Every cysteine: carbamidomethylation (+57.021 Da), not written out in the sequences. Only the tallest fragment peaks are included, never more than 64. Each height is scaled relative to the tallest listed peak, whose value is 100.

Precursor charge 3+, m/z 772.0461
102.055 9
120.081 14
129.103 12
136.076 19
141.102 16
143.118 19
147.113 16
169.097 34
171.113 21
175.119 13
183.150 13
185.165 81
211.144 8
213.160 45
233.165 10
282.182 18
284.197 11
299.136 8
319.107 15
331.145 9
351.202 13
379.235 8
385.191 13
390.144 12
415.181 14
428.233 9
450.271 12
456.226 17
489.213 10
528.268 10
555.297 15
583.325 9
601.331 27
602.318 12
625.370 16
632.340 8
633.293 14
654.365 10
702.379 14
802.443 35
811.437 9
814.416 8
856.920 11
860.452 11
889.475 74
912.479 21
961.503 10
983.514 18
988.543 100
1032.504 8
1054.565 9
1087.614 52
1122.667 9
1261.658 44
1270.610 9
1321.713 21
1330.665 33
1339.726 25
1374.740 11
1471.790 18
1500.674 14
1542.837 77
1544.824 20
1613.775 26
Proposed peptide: VIASCAVLDDSEAATADHDLLK (99%)
Calculated monoisotopic mass: 2313.1158 Da; Error: +0.3 ppm; Matched intensity: 26%; Cleavages seen: 12 of 21; From protein: Uncharacterized protein (Tb08.4A8.570, Q57UW5); Protein's organism: Trypanosoma brucei; Neutral mass: 2313.116 Da; Residues whose order the peaks leave open: V1-I2, S4-A6, S11-E12, A16-D17, H18-L21
Peak annotations: 102.055 is imm(E), 129.103 is y1-H2O, 147.113 is y1, 185.165 is a2, 213.160 is b2, 284.197 is b3, 319.107 is int ASC, 331.145 is int CAV, 390.144 is int ASCA, 625.370 is y5, 811.437 is y7, 856.920 is y16 2+, 912.479 is y8, 983.514 is y9, 1054.565 is y10, 1270.610 is y12, 1500.674 is y14, 1613.775 is y15

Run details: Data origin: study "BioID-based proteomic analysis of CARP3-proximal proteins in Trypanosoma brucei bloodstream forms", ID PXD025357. The biological material was derived from Trypanosoma brucei. The sample: material: cells; time: bloodstream form. Protease for the digest: trypsin. Instrument used: Q Exactive. Processing: isotope clusters collapsed and converted to charge 1; other peaks left as measured.